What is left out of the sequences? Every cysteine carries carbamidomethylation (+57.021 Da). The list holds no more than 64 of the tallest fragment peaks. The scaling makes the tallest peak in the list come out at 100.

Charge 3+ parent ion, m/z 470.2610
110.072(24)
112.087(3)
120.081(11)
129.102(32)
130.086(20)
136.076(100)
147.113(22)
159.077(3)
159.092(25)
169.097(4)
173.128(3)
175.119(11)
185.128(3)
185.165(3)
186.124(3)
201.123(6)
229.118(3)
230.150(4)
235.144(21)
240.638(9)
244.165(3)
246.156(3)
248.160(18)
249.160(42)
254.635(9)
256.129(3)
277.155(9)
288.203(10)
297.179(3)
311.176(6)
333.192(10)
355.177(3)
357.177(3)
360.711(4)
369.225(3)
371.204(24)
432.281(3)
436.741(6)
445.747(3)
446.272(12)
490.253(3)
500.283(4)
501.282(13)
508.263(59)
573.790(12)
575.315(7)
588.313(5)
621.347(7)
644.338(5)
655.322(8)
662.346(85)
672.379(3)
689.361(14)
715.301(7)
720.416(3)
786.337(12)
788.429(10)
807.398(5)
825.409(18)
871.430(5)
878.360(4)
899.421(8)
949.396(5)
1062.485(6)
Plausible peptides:
- RVDHIVTSPAWK (prob. 99%)
Elemental formula: C64H101N19O17
Calculated monoisotopic mass: 1407.7623 Da
Mass error: -0.8 ppm
Intensity explained: 40%
Cleavages seen: 8 of 11
Measured neutral mass: 1407.761 Da
Residues whose order the peaks leave open: R1-D3, P9-A10
Labelled peaks:
147.113: y1+
333.192: y2+
501.282: y4+
588.313: y5+
689.361: y6+
788.429: y7+
371.204: b3+
508.263: b4+
254.635: b4++
621.347: b5+
311.176: b5++
720.416: b6+
360.711: b6++
129.102: y1-H2O+
130.086: y1-NH3+
120.081: b2-NH3++
490.253: b4-H2O+
445.747: b8-H2O++
256.129: int(SPA)
355.177: int(PAW)
357.177: int(TSPA)
110.072: imm H
112.087: imm R-NH3
159.092: imm W

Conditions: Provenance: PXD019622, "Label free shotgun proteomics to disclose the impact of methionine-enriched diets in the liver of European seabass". The origin of the sample is Dicentrarchus labrax. Sample details: material: liver; time: 85 days of feeding. Enzymatic digestion was performed using trypsin. The instrument in this experiment was Q Exactive.